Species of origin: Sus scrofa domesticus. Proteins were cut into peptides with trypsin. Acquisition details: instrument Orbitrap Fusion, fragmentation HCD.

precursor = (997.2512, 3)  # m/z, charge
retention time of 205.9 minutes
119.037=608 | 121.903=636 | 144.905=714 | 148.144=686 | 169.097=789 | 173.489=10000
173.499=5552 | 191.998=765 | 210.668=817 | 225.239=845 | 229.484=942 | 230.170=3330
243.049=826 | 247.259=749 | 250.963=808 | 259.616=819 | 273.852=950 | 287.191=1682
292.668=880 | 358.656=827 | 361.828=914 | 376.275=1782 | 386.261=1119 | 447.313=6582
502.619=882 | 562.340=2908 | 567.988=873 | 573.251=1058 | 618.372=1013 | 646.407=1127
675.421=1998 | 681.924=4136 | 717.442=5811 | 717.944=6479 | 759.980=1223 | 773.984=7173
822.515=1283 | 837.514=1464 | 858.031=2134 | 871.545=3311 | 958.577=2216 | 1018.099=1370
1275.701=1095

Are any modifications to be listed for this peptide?
Yes, the following: a TMT 6/10/11-plex tag on the N-terminus and a TMT 6/10/11-plex tag on K26.

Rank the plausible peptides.
1. (+229.16)-GVAGALRPLVQAALPATSESPVLDAK(+229.16) [99%]

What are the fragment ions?
376.28 y1
447.31 y2
562.34 y3
675.42 y4
871.55 y6
958.58 y7
1275.70 y10
287.19 b1
386.26 b2
646.41 b11^2
681.92 b12^2
717.44 b13^2
773.98 b14^2
822.52 b15^2
858.03 b16^2
837.51 b7-17
169.10 internal PA
573.25 internal PATSES
230.17 tag ion
717.94 b13^2 isotope

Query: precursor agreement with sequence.
-2.0 ppm, based on a calculated m/z of 997.2532.